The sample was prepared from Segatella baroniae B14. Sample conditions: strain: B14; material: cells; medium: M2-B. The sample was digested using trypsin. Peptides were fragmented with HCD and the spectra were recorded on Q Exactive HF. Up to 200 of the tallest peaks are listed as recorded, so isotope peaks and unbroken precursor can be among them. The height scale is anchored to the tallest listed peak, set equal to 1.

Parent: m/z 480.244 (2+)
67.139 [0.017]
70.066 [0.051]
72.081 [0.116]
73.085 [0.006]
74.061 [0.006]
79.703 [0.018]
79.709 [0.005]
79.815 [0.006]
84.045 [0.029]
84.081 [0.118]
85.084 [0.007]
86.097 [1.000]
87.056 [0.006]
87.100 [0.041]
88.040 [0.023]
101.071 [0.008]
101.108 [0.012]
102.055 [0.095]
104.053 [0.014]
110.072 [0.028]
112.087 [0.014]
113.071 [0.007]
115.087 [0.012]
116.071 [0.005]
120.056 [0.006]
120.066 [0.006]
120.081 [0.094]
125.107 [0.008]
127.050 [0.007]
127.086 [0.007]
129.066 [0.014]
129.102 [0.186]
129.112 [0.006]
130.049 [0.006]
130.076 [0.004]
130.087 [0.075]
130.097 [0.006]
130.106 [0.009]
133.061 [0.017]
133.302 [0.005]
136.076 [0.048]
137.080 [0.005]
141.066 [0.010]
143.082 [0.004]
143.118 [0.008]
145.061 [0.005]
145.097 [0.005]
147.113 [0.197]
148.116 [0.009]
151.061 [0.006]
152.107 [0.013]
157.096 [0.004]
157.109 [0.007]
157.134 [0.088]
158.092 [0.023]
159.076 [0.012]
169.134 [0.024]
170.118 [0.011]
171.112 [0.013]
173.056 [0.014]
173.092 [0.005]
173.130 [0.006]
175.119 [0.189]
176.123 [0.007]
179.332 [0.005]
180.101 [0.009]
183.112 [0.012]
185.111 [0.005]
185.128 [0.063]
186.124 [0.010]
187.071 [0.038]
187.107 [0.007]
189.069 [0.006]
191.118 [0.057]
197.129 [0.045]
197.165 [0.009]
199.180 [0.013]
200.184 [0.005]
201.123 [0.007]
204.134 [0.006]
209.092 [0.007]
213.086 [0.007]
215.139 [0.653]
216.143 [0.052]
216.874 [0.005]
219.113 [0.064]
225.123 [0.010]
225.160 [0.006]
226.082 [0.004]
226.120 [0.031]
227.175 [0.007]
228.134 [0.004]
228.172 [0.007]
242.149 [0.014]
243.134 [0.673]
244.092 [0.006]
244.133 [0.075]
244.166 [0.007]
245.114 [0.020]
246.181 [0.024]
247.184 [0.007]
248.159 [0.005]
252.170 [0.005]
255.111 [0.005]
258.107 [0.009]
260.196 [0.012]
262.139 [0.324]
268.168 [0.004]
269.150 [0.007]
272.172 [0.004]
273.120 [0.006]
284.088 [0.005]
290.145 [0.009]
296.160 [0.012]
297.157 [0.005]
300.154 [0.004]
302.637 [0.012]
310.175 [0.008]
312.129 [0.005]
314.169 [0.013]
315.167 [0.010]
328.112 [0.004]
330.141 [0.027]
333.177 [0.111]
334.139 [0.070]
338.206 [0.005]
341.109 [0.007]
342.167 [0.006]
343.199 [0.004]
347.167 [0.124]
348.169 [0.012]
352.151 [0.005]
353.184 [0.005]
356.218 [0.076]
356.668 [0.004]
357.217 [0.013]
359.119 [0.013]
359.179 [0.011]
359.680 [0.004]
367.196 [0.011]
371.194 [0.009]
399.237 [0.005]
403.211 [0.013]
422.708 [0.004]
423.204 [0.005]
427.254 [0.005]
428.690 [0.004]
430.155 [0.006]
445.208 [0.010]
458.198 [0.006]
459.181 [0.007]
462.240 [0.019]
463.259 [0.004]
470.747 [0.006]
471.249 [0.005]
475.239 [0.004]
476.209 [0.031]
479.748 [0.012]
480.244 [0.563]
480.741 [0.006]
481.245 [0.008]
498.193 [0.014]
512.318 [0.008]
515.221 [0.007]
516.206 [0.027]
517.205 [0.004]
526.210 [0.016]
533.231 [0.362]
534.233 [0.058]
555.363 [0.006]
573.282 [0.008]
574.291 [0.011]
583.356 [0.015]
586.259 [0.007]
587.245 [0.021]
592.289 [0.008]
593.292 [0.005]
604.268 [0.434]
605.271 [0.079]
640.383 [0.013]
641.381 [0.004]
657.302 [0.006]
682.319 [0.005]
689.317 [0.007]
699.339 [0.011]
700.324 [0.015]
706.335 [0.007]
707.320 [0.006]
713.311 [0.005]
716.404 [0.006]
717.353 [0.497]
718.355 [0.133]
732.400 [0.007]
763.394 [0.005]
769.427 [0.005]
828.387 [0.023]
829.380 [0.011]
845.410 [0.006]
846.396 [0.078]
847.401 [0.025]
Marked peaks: 175.119 is y1 +R; 290.145 is y2 +D; 347.167 is y3 +G; 476.209 is y4 +E; 533.231 is y5 +G; 604.268 is y6 +A; 302.637 is y6++; 717.353 is y7 +L; 359.179 is y7++; 846.396 is y8 +E; 243.134 is b2 +LE; 356.218 is b3 +L; 427.254 is b4 +A; 157.109 is y1-H2O; 158.092 is y1-NH3; 273.120 is y2-NH3; 330.141 is y3-NH3; 458.198 is y4-H2O; 459.181 is y4-NH3; 515.221 is y5-H2O; 516.206 is y5-NH3; 586.259 is y6-H2O; 587.245 is y6-NH3; 699.339 is y7-H2O; 700.324 is y7-NH3; 828.387 is y8-H2O; 225.123 is b2-H2O; 338.206 is b3-H2O; 215.139 is a2; 480.244 is parent++; 101.071 is int AG-CO; 129.066 is int AG; 145.061 is int GD-CO; 157.134 is int LA-CO; 159.076 is int GE-CO; 173.056 is int GD; 185.128 is int LA; 187.071 is int GE; 226.082 is int GEG-H2O; 242.149 is int LAG; 244.092 is int GEG; 258.107 is int AGE; 296.160 is int ELA-H2O; 314.169 is int ELA; 359.119 is int GEGD; 371.194 is int ELAG; 84.045 is Imm-E-H2O; 86.097 is Imm-L/I; 88.040 is Imm-D; 102.055 is Imm-E; 112.087 is Imm-R-NH3; 129.112 is Imm-R; 87.100 is Imm-L/I 13C; 176.123 is y1 13C; 216.143 is a2 13C; 348.169 is y3 13C; 359.680 is y7++ 13C; 517.205 is y5-NH3 13C; 534.233 is y5 13C; 605.271 is y6 13C; 718.355 is y7 13C; 847.401 is y8 13C
Suggested sequence: LELAGEGDR, 99%
PTMs: none; Molecular formula: C39H66N12O16; Calculated monoisotopic mass: 958.4720 Da; Matched intensity: 69%; Cleavages seen: 8 of 8; Precursor neutral mass: 958.473 Da; Order not fixed by the main ion series: none